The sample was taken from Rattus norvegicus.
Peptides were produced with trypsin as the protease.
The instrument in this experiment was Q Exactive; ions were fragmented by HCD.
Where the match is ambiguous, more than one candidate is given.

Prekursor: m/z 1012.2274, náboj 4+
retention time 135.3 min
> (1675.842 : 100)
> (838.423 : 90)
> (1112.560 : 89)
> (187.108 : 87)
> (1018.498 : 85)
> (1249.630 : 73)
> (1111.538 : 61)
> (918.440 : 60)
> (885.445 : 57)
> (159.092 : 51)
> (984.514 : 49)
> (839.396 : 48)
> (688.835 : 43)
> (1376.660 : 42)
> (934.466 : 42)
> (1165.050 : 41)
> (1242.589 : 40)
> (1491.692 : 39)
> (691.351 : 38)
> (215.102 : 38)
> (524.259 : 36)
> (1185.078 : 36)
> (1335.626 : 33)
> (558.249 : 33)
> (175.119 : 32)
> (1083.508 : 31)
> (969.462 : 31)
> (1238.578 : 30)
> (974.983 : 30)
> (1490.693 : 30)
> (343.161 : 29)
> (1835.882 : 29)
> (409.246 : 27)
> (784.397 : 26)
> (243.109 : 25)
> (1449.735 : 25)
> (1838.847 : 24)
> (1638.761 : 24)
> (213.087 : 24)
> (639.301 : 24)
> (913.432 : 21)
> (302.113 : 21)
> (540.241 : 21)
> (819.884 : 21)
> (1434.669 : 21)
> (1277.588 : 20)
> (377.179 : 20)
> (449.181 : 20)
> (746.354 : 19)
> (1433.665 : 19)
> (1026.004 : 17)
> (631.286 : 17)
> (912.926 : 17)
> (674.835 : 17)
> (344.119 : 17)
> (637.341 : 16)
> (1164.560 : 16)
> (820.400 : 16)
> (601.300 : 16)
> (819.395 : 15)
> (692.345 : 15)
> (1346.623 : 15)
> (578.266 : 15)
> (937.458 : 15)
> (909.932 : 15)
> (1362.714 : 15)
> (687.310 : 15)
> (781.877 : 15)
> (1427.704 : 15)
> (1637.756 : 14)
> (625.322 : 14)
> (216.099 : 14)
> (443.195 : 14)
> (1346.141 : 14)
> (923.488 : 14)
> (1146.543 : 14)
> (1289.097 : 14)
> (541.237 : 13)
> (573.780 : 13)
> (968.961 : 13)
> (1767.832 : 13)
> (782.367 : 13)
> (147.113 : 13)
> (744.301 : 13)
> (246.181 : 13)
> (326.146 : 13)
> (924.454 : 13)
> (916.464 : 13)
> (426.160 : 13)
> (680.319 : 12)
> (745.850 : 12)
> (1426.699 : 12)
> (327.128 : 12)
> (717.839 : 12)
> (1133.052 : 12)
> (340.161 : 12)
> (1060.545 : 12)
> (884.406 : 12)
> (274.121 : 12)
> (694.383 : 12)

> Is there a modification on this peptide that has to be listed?
Yes, it is modified: carbamidomethylation on C19.

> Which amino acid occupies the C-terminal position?
R, arginine.

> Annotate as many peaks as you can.
175.119 (y1 +R), 377.179 (y3 +SD), 784.397 (y6 +FLF), 885.445 (y7 +T), 984.514 (y8 +V), 1249.630 (y10 +HQ), 625.322 (y10^2), 1362.714 (y11 +L), 1449.735 (y12 +S), 1675.842 (y14 +PE), 838.423 (y14^2), 1835.882 (y15 +C[+57.0215]), 918.440 (y15^2), 974.983 (y16^2 +L), 1018.498 (y17^2 +S), 1111.538 (y18^2 +W), 1185.078 (y19^2 +F), 1242.589 (y20^2 +D), 1335.626 (y21^2 +W), 340.161 (b3 +NPQ), 578.266 (b5 +TH), 691.351 (b6 +L), 934.466 (b8 +KD), 1146.543 (b10 +PD), 573.780 (b10^2), 1277.588 (b11 +M), 639.301 (b11^2), 1376.660 (b12 +V), 688.835 (b12^2), 781.877 (b13^2 +W), 839.396 (b14^2 +D), 912.926 (b15^2 +F), 909.932 (y15-17^2), 916.464 (b8-18), 680.319 (b12-17^2), 213.087 (int(DP)), 274.121 (int(LC[+57.0215])), 302.113 (int(WD)), 443.195 (int(PDMV)), 449.181 (int(WDF)), 744.301 (int(PDMVWD)), 159.092 (imm W), 913.432 (b15^2 13C)

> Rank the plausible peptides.
1) NPQTHLKDPDMVWDFWSLC[+57.0215]PESLHQVTFLFSDR | firm

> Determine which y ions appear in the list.
y1, y3, y6, y7, y8, y10, y11, y12, y14, y15, y16, y17, y18, y19, y20 and y21.

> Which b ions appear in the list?
b3, b5, b6, b8, b10, b11, b12, b13, b14 and b15.